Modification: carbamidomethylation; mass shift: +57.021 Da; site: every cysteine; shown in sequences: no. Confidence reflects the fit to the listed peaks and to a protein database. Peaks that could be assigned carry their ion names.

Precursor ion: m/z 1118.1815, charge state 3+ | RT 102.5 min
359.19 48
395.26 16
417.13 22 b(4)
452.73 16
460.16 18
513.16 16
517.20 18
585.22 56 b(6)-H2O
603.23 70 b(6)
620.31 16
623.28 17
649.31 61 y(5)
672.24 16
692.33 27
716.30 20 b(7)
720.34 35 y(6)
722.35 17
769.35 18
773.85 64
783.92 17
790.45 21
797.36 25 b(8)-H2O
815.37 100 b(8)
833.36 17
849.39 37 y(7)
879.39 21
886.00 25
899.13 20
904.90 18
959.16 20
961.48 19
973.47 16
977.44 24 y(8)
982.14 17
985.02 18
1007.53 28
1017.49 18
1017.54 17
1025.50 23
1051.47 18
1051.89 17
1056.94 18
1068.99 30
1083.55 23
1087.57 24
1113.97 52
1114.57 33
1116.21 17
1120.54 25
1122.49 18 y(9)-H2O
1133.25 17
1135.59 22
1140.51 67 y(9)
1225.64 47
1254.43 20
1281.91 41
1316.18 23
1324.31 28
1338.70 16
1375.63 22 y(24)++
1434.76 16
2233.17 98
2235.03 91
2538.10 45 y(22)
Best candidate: DGEDSVIVGVFSSEEDAAYEIYQEACNSLR
Confidence: 90%
Mods: only the fixed ones
Elemental formula: C142H214N36O56S
Matched intensity: 32%
Backbone bonds with an ion: 9 of 29
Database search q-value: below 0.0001
Measured neutral mass: 3351.523 Da

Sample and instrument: The digesting enzyme was trypsin. These spectra were measured on timsTOF Pro.